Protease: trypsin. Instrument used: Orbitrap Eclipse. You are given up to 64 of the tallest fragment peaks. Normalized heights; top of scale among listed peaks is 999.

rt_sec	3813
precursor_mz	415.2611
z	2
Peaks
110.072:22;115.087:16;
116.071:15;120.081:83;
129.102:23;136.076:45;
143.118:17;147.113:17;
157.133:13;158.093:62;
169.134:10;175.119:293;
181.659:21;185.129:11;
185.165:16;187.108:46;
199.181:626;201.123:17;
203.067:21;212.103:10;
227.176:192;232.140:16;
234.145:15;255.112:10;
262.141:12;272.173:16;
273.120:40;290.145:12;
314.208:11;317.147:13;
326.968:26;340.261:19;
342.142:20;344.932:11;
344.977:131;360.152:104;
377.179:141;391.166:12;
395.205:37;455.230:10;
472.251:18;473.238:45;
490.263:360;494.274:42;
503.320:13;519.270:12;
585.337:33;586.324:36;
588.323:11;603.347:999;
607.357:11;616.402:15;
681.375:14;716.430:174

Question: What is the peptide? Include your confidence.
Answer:
* IIILSDR, high

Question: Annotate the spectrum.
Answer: y1 175.119; y2 290.145; y3 377.179; y4 490.263; y5 603.347; y6 716.430; b2 227.176; b3 340.261; y1-NH3 158.093; y2-NH3 273.120; y3-NH3 360.152; y4-H2O 472.251; y4-NH3 473.238; y5-H2O 585.337; y5-NH3 586.324; a2 199.181; LS internal 201.123; SD internal 203.067; ILS internal 314.208

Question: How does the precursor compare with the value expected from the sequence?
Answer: theoretical_mz=415.2607; error=+0.9 ppm.

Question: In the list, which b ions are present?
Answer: b2 and b3.